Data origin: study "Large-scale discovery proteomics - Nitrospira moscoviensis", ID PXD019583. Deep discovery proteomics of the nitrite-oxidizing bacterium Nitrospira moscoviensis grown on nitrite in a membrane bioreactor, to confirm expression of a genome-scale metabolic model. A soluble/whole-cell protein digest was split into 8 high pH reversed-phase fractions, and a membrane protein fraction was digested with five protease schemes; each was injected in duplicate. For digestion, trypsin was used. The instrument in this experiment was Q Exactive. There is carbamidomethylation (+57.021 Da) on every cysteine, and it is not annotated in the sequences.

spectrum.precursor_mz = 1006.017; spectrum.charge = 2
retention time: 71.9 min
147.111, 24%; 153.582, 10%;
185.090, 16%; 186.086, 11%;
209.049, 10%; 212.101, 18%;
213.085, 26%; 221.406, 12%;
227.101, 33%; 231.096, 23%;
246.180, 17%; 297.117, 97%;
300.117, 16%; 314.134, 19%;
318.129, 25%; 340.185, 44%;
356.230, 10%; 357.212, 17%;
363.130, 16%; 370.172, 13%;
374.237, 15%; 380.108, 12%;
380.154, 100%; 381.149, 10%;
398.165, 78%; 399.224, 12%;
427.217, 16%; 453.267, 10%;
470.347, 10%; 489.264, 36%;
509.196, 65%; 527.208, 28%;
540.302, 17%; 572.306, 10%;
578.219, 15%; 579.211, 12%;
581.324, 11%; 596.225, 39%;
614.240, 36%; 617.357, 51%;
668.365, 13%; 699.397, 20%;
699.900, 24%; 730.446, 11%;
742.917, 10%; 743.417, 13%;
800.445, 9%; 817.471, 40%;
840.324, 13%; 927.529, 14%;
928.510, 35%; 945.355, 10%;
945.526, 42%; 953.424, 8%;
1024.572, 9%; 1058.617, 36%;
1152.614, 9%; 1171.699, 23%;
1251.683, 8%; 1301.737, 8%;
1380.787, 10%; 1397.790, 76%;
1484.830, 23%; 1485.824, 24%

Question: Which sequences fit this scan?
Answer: [-17.0265]-QGQTESPELIQSIKDQVK
Chance of being right: 0.99

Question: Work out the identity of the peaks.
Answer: y1 = 147.111, int(SP) = 185.090, int(GQ) = 186.086, int(TE-H2O) = 213.085, int(PE) = 227.101, int(TE) = 231.096, y2 = 246.180, b3 = 297.117, int(TES-H2O) = 300.117, int(ESP) = 314.134, int(TES) = 318.129, int(PEL) = 340.185, y3-H2O = 356.230, y3-NH3 = 357.212, a4 = 370.172, y3 = 374.237, b4-H2O = 380.154, b4 = 398.165, int(SPEL) = 427.217, int(PELI) = 453.267, y4 = 489.264, b5-H2O = 509.196, b5 = 527.208, int(PELIQ) = 581.324, b6-H2O = 596.225, b6 = 614.240, y5 = 617.357, y12 2+ = 699.397, y12 2+ M+1 = 699.900, y6 = 730.446, y13 2+ = 742.917, y13 2+ M+1 = 743.417, y7-NH3 = 800.445, y7 = 817.471, b8 = 840.324, y8-H2O = 927.529, y8-NH3 = 928.510, y8 = 945.526, b9 = 953.424, y9 = 1058.617, y10 = 1171.699, y12-NH3 = 1380.787, y12 = 1397.790, y13 = 1484.830, y13 M+1 = 1485.824

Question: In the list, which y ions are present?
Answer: y1, y2, y3, y4, y5, y6, y7, y8, y9, y10, y12 and y13.

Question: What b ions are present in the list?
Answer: b3, b4, b5, b6, b8 and b9.